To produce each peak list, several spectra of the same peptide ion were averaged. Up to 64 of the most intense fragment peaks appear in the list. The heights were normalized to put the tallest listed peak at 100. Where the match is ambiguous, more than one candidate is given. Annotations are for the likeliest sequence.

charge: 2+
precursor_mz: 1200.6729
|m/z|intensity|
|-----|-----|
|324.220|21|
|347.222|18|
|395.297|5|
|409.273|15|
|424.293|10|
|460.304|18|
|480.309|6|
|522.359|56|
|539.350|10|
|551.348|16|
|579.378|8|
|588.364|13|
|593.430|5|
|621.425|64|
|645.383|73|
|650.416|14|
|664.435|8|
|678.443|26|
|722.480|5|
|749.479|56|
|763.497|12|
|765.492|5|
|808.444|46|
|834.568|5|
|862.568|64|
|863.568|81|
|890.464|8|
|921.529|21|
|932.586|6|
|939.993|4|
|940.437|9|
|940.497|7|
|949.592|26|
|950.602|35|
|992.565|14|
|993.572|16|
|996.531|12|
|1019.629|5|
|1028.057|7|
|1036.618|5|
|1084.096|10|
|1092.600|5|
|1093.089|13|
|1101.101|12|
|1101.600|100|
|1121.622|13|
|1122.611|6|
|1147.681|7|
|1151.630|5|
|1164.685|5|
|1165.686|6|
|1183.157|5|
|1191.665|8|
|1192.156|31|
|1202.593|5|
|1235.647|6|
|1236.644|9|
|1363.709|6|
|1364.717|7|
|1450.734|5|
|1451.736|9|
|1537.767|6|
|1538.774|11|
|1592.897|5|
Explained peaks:
347.222  y3+
460.304  y4+
588.364  y5+
645.383  y6+
808.444  y7+
921.529  y8+
992.565  y9+
1121.622  y10+
1236.644  y11+
1364.717  y12+
1451.736  y13+
1538.774  y14+
890.464  y17++
939.993  y18++
996.531  y19++
1101.600  y21++
409.273  b4+
522.359  b5+
621.425  b6+
678.443  b7+
749.479  b8+
862.568  b9+
949.592  b10+
1036.618  b11+
1164.685  b12+
1592.897  b16+
1092.600  y21-H2O++
1093.089  y21-NH3++
1147.681  b12-NH3+
593.430  a6+
834.568  a9+
1191.665  precursor-H2O++
1192.156  precursor-NH3++
324.220  int(PIL)
480.309  int(PILVG)
551.348  int(PILVGA)
940.497  y18++ iso1
993.572  y9+ iso1
1122.611  y10+ iso1
1165.686  b12+ iso1
Proposed sequence: VVPILVGALSSQN[Deamidated]EALYGQLLSK (0.55); or VVPILVGALSSQ[Deamidated]NEALYGQLLSK (0.40)
The peaks do not settle the modification site.

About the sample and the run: The biological source of the sample is Zea mays. For these spectra the fragmentation method was CID.